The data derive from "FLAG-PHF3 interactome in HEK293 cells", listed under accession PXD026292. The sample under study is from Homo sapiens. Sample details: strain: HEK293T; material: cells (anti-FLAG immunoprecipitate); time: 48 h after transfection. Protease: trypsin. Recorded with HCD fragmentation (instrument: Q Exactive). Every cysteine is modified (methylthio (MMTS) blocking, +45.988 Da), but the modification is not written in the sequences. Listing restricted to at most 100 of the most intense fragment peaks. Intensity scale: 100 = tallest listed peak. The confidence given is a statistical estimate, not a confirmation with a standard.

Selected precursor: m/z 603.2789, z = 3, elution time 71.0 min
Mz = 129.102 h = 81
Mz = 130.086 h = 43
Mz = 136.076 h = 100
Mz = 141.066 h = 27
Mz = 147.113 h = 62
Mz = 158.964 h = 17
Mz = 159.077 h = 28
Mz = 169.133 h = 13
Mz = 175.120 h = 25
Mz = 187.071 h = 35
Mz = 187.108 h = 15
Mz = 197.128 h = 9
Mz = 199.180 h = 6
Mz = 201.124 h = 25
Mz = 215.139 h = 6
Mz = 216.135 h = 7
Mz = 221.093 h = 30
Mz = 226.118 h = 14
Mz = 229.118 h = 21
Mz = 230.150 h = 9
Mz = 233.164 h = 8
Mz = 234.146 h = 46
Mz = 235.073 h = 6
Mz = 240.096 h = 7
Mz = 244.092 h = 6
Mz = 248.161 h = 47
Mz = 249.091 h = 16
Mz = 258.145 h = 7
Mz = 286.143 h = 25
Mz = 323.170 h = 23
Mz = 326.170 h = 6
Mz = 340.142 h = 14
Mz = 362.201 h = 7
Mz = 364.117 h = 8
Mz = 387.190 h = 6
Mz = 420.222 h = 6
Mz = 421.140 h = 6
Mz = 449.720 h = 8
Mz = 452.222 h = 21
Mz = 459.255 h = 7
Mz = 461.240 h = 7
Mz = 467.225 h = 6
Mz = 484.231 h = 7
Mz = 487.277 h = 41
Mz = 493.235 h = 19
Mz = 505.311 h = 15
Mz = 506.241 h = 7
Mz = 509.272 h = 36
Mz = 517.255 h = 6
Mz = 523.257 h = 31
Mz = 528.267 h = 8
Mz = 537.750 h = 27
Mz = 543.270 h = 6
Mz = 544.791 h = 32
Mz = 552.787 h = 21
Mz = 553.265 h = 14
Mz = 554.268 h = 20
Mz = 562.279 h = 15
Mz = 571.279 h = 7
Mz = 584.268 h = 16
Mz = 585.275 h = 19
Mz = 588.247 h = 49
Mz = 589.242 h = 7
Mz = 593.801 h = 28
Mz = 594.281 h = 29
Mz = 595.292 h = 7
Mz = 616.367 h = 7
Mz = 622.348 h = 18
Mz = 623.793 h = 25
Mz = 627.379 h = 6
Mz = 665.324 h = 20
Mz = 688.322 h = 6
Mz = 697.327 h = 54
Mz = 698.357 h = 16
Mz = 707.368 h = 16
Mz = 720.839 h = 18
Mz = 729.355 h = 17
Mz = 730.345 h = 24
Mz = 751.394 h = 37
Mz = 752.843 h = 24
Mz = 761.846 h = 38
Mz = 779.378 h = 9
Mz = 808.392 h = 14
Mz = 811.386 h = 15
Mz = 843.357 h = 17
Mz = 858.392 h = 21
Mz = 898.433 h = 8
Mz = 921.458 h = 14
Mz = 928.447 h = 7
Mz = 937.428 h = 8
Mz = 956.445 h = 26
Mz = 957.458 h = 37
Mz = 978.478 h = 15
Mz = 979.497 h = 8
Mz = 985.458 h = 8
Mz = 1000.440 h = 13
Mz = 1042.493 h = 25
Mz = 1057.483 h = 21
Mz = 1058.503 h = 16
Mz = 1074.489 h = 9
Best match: ADVEFATHEDAVAAM(+15.99)SK
Assignment confidence: very strong
Other possibilities: none
Mods: oxidation on M15 | Calculated monoisotopic mass: 1806.8094 Da | Share of listed intensity explained: 33% | Bond coverage: 11 of 16 | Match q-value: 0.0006 | Source protein: Heterogeneous nuclear ribonucleoprotein H (HNRNPH1, P31943) | Position in protein: 331-347 | Taxon: Homo sapiens | Precursor neutral mass: 1806.815 Da | Order not shown by the fragments: A1-D2, A6-T7, D10-V12, A14-M15
Ions assigned:
y1	147.113
y2	234.146
y4	452.222
y5	523.257
y8	808.392
y9	937.428
y10	1074.489
y10(2+)	537.750
y12(2+)	623.793
y13(2+)	697.327
y14(2+)	761.846
y15(2+)	811.386
b2	187.071
b3	286.143
b9	1000.440
y1-18	129.102
y1-17	130.086
y2-18	216.135
y5-64	459.255
y13-64(2+)	665.324
y13-18(2+)	688.322
y14-18(2+)	752.843
a2	159.077
a3	258.145